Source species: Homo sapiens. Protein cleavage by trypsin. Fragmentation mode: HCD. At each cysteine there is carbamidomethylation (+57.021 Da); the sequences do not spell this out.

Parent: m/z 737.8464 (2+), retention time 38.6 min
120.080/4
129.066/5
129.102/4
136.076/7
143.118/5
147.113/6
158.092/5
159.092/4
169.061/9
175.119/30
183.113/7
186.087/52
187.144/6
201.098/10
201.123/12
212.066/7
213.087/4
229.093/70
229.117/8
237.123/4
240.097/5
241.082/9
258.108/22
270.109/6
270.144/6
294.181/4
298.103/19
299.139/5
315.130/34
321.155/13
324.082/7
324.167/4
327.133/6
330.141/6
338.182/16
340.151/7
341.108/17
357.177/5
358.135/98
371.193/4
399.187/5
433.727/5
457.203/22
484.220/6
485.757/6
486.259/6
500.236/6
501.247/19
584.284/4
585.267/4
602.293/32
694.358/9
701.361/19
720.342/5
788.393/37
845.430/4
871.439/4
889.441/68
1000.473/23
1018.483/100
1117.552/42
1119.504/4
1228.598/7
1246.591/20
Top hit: (carb)-GQEVETSVTYYR
Est. probability: 99%
Monoisotopic mass: 1473.6736 Da | Mass error: +3.2 ppm | Intensity explained: 74% | Protein's organism: Homo sapiens | Residues whose order the peaks leave open: G1-Q2
Identified fragments:
136.076 immonium Y
158.092 y(1)-NH3
175.119 y(1)
183.113 internal VT-H2O
201.098 a(2)
201.123 internal VT
212.066 b(2)-NH3
229.093 b(2)
229.117 internal EV
240.097 internal QE-H2O
258.108 internal QE
299.139 internal YY-CO
321.155 y(2)-NH3
327.133 internal YY
330.141 a(3)
338.182 y(2)
341.108 b(3)-NH3
357.177 internal QEV
358.135 b(3)
457.203 b(4)
484.220 y(3)-NH3
501.247 y(3)
584.284 y(4)-H2O
585.267 y(4)-NH3
602.293 y(4)
701.361 y(5)
788.393 y(6)
889.441 y(7)
1000.473 y(8)-H2O
1018.483 y(8)
1117.552 y(9)
1119.504 b(10)-H2O
1246.591 y(10)